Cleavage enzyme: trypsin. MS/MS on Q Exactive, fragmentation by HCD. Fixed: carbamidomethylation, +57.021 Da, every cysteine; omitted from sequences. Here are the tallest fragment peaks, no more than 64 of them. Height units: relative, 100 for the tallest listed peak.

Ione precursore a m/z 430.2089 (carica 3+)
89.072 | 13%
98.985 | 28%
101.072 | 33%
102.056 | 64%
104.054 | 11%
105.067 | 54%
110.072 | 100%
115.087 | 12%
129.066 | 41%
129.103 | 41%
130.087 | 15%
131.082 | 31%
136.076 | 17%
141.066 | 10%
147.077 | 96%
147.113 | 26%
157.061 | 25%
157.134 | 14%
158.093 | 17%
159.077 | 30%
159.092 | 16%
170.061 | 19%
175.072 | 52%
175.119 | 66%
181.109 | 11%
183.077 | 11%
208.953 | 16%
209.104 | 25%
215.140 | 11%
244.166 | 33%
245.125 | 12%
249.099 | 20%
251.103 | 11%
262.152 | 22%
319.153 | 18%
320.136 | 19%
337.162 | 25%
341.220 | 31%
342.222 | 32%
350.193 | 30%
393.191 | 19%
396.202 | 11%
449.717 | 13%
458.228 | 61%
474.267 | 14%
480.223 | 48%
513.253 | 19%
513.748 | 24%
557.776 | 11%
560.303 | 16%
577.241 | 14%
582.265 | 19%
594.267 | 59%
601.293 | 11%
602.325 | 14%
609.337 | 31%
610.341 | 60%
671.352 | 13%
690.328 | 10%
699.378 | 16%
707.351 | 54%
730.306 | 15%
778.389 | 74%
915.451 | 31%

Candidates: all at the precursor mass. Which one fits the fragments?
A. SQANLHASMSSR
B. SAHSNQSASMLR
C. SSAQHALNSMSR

Answer: C
Compare the matched b and y ions: 4 for A, 3 for B and 13 for C.

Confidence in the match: near certain, 99%
Matched peaks: 175.119 is y1, 262.152 is y2, 393.191 is y3, 480.223 is y4, 594.267 is y5, 707.351 is y6, 778.389 is y7, 915.451 is y8, 458.228 is y8²⁺, 557.776 is y10²⁺, 601.293 is y11²⁺, 175.072 is b2, 582.265 is b6, 158.093 is y1-NH3, 245.125 is y2-NH3, 577.241 is y5-NH3, 690.328 is y6-NH3, 449.717 is y8-NH3²⁺, 513.253 is y9-H2O²⁺, 513.748 is y9-NH3²⁺, 157.061 is b2-H2O, 147.077 is a2, 131.082 is int. SA-CO, 141.066 is int. SA-H2O, 159.077 is int. SA, 181.109 is int. HA-CO, 209.104 is int. HA, 337.162 is int. AQH, 101.072 is imm. Q, 104.054 is imm. M, 110.072 is imm. H